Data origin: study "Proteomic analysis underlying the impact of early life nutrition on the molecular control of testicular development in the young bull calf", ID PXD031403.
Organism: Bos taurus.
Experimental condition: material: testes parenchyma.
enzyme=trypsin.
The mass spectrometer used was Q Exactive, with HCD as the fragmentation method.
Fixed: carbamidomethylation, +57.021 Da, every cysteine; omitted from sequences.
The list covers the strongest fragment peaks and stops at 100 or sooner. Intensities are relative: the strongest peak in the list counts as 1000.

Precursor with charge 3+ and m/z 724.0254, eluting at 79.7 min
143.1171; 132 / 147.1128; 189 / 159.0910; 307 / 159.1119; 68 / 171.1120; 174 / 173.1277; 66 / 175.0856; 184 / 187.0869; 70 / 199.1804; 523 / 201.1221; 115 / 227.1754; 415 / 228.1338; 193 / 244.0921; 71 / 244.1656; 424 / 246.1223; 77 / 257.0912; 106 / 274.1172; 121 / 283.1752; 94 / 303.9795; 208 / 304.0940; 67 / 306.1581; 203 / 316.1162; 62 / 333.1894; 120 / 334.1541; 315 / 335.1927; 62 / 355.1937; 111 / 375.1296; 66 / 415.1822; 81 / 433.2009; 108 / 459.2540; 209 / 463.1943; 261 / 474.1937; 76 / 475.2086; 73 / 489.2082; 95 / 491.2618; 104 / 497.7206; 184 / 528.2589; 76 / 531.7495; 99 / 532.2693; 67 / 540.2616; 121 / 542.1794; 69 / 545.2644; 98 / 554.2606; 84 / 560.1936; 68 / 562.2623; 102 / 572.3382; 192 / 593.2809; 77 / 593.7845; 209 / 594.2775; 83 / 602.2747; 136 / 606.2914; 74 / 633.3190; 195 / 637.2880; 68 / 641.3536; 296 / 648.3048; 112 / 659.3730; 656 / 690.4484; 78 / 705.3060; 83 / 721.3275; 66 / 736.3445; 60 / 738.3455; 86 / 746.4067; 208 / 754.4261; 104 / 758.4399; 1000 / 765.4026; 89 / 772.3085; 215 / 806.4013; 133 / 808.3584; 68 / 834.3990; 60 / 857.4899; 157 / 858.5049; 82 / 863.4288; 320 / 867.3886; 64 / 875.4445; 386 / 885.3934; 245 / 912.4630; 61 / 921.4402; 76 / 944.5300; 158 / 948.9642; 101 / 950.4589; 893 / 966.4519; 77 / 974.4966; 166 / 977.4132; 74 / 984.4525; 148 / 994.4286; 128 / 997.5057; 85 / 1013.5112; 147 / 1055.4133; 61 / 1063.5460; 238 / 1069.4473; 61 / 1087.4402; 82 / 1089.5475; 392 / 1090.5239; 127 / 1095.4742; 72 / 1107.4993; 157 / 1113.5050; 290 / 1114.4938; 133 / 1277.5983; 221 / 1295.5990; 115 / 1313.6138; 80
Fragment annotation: 147.1128 (y1+), 491.2618 (y4+), 606.2914 (y5+), 806.4013 (y7+), 863.4288 (y8+), 950.4589 (y9+), 1063.5460 (y10+), 532.2693 (y10++), 948.9642 (y17++), 274.1172 (b2+), 994.4286 (b8+), 497.7206 (b8++), 1107.4993 (b9+), 554.2606 (b9++), 977.4132 (b8-NH3+), 489.2082 (b8-NH3++), 545.2644 (b9-H2O++), 246.1223 (a2+), 721.3275 (int PTHEQQ), 159.0910 (immonium W)
Leading candidate: WSPTHEQQLISGSLDNMVK
Conf.: 99%
Modifications: none
Intensity explained: 22%
Bond coverage: 9 of 18
Organism: Bos taurus
Measured neutral mass: 2169.054 Da